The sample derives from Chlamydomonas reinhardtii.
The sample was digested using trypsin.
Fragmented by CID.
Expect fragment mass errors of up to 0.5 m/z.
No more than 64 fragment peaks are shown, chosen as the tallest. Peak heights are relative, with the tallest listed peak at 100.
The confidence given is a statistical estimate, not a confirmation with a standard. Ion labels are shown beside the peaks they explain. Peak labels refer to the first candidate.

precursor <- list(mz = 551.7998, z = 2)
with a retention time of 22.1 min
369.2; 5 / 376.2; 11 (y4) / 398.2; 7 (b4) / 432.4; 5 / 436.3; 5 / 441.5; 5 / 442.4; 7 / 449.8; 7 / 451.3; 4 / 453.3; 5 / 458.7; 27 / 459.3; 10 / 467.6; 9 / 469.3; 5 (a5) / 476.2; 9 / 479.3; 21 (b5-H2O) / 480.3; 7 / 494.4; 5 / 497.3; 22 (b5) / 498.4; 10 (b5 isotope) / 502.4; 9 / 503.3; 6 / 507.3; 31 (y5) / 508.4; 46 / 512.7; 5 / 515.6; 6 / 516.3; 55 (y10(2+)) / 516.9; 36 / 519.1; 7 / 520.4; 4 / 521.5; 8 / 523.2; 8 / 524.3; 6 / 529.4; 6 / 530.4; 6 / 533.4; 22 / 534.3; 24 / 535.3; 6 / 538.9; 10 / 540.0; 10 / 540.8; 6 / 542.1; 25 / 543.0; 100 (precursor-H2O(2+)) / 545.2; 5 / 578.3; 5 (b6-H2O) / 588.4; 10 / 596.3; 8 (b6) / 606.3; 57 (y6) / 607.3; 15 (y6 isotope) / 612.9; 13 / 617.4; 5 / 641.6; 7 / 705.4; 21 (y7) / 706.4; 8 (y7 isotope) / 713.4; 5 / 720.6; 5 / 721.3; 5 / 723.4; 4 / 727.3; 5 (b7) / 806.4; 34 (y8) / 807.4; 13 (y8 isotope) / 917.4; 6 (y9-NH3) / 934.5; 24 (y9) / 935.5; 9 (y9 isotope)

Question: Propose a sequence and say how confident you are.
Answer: APQTVVMSAAK (very high, 99%)

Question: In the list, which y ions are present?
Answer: y4, y5, y6, y7, y8, y9 and y10.

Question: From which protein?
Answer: Uncharacterized protein (CHLRE_12g492450v5, A0A2K3D1X2), residues 305 to 315.

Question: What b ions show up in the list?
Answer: b4, b5, b6 and b7.

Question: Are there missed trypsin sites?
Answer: Zero.